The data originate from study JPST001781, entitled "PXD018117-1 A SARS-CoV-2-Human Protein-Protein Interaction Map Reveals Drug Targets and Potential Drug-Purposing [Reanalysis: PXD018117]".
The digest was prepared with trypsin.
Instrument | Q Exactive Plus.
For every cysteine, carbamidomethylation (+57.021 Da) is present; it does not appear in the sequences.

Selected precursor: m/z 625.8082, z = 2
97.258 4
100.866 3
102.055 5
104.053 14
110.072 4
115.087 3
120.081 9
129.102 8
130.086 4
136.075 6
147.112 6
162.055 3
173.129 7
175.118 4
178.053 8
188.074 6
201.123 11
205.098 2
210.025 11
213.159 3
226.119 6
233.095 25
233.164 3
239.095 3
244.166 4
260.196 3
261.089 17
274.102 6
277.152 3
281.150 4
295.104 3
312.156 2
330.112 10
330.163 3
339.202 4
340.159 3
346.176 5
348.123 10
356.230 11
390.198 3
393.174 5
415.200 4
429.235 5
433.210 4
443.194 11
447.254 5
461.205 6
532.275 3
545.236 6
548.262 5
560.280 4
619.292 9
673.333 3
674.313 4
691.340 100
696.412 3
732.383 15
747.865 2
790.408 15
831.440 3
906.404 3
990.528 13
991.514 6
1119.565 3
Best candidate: MESLVPGFNEK
Confidence: very strong, 99%
Molecular formula: C55H87N13O18S
Theoretical neutral mass: 1249.6013 Da
Error: +0.5 ppm
Explained intensity: 66%
Bonds covered: 7 of 10
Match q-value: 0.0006
Measured neutral mass: 1249.602 Da
Order not fixed by the main ion series: P6-F8, N9-E10
Peak labels: 691.340 y(6) | 233.095 a(2) | 261.089 b(2) | 790.408 y(7) | 104.053 M immonium | 990.528 y(9) | 443.194 b(4)-H2O | 201.123 internal SL | 330.112 b(3)-H2O | 348.123 b(3) | 120.081 F immonium | 129.102 y(1)-H2O | 173.129 internal SL-CO | 545.236 internal PGFNE | 461.205 b(4) | 147.112 y(1) | 346.176 y(6) 2+ | 429.235 internal ESLV | 102.055 E immonium | 433.210 a(4) | 674.313 y(6)-NH3 | 560.280 b(5) | 130.086 y(1)-NH3 | 1119.565 y(10) | 390.198 y(3) | 673.333 y(6)-H2O | 532.275 a(5) | 330.163 internal ESL | 213.159 internal LV | 312.156 internal ESL-H2O | 205.098 internal GF